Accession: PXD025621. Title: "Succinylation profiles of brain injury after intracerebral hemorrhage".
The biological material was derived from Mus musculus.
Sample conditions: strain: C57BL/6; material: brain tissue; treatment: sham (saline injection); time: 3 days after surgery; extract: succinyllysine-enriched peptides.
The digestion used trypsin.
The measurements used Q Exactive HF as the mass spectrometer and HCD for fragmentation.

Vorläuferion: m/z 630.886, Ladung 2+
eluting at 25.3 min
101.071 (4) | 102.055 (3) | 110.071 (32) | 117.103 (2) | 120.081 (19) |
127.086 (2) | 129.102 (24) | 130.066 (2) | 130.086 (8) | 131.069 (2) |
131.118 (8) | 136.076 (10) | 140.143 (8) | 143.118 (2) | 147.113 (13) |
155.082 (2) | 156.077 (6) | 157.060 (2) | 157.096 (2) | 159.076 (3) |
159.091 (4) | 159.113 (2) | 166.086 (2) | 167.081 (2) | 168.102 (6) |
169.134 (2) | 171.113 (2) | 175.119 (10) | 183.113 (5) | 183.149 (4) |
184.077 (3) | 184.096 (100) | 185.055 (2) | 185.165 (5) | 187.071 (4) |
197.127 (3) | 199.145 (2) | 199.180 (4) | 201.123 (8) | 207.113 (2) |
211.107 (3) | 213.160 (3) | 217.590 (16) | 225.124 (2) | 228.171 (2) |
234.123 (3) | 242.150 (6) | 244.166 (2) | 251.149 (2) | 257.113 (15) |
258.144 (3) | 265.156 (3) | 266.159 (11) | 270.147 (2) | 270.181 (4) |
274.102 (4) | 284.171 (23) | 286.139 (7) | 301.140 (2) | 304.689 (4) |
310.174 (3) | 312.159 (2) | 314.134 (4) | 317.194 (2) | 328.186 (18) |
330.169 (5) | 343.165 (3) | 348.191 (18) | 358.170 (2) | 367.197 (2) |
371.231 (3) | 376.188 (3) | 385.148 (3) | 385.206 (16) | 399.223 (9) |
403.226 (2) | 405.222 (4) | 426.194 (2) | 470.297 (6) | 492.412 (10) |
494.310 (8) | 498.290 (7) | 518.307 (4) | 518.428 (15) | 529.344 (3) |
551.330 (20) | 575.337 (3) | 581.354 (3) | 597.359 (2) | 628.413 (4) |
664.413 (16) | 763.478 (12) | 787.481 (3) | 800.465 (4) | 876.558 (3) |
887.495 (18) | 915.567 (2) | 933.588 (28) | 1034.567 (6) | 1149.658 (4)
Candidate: VK[+100.0160]GLVLGPIHK
Assignment confidence: near certain
Molecular formula: C59H101N15O15 | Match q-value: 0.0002 | Measured neutral mass: 1259.757 Da | Stretches of unproven order: P8-I9
Peaks accounted for:
immonium H: 110.071
y(1)-18: 129.102
y(1)-17: 130.086
y(1): 147.113
y(2)-18: 266.159
GLV internal: 270.181
y(2): 284.171
b(2)-18: 310.174
b(2): 328.186
b(3)-18: 367.197
b(3): 385.206
K[+100.0160]GL internal: 399.223
GPIH internal: 405.222
a(4): 470.297
y(4): 494.310
b(4): 498.290
y(5): 551.330
y(10)^2: 581.354
b(5): 597.359
y(6): 664.413
y(7): 763.478
y(8): 876.558
y(9): 933.588